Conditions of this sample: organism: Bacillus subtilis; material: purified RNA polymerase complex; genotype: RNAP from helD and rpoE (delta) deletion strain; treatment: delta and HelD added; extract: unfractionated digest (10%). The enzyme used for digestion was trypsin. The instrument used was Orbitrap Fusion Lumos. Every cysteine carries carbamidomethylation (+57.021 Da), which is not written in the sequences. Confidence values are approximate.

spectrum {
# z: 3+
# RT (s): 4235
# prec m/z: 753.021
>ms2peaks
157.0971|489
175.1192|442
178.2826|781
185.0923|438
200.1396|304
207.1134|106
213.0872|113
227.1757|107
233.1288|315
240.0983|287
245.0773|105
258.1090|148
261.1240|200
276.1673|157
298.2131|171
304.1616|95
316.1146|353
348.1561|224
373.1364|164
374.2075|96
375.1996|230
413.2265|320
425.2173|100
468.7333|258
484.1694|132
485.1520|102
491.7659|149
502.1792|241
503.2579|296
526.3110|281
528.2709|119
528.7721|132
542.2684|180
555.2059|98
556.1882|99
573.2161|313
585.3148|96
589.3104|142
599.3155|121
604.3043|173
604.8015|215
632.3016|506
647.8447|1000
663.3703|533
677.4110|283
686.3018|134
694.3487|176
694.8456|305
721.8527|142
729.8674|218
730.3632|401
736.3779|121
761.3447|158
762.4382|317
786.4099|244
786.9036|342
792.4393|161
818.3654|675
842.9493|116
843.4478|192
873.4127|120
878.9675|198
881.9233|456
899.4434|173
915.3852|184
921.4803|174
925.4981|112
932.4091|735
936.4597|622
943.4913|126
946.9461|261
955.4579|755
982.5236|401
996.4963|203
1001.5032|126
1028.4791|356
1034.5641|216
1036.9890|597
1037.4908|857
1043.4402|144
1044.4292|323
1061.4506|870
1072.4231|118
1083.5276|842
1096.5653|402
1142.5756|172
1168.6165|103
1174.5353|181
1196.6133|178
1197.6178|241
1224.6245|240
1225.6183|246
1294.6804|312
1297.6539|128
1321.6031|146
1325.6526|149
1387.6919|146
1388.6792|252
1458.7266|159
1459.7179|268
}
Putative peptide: SPYFGRIDFIENGEEQAER - 0.99
Modified residues: none
Elemental formula: C99H145N27O34
Intensity explained: 50%
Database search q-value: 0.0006
Neutral mass: 2256.041 Da
Residues whose order the peaks leave open: S1-P2, G5-D8
Peak labels: a(2) 157.10 | y(1) 175.12 | b(2) 185.09 | PY-CO internal 233.13 | EQ-H2O internal 240.10 | EQ internal 258.11 | PY internal 261.12 | y(2) 304.16 | GEE internal 316.11 | b(3) 348.16 | y(3) 375.20 | b(8) 2+ 468.73 | y(4) 503.26 | b(9) 2+ 542.27 | y(5) 632.30 | y(6) 761.34 | y(7) 818.37 | y(15)-NH3 2+ 873.41 | y(15) 2+ 881.92 | y(8)-NH3 915.39 | y(8) 932.41 | b(8) 936.46 | y(16)-NH3 2+ 946.95 | y(16) 2+ 955.46 | y(17)-NH3 2+ 1028.48 | y(17) 2+ 1036.99 | y(17) 2+ 13C 1037.49 | y(9)-H2O 1043.44 | y(9)-NH3 1044.43 | y(9) 1061.45 | b(9) 1083.53 | a(10) 1168.62 | y(10) 1174.54 | b(10) 1196.61 | b(10) 13C 1197.62 | a(11) 1297.65 | y(11) 1321.60 | b(11) 1325.65